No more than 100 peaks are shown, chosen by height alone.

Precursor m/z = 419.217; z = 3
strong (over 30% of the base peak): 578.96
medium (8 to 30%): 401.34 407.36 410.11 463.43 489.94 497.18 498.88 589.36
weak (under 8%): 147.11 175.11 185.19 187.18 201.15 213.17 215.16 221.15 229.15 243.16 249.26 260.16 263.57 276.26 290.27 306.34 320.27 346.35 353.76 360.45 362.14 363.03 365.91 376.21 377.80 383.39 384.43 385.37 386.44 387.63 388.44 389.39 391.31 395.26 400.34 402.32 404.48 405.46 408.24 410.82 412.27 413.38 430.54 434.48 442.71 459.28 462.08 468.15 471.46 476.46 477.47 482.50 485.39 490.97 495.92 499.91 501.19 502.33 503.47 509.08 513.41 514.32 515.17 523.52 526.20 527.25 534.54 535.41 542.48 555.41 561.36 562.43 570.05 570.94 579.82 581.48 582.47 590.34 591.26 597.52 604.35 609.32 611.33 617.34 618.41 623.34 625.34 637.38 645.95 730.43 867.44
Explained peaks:
617.34  y5
730.43  y6
365.91  y6(2+)
498.88  y8(2+)
578.96  y9(2+)
260.16  b2
526.20  b4
489.94  y8-H2O(2+)
527.25  b4 iso1
618.41  y5 iso1
Best candidate: VC[+57.0215]EHLDLIEK
How sure: very high, 99%
PTMs: carbamidomethylation on C2
Formula: C54H90N14O18S
Calculated mass: 1254.6278 Da
Matched intensity: 37%
Bonds covered: 4 of 9
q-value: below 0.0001
Measured neutral mass: 1254.629 Da
Residues the ladder does not order: E3-H4, D6-K10

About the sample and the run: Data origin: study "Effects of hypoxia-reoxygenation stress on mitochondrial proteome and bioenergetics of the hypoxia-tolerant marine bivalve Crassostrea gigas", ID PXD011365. The specimen is from Magallana gigas. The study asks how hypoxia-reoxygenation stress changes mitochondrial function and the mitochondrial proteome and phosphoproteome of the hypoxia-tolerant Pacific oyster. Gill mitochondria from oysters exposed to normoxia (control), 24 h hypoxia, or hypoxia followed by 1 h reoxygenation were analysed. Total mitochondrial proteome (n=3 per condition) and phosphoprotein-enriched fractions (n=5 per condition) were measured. Conditions of this sample: material: gill mitochondria; extract: phosphoprotein-enriched mitochondrial proteins. The sample was digested using trypsin. MS2 resolution: low (0.5 m/z tolerance).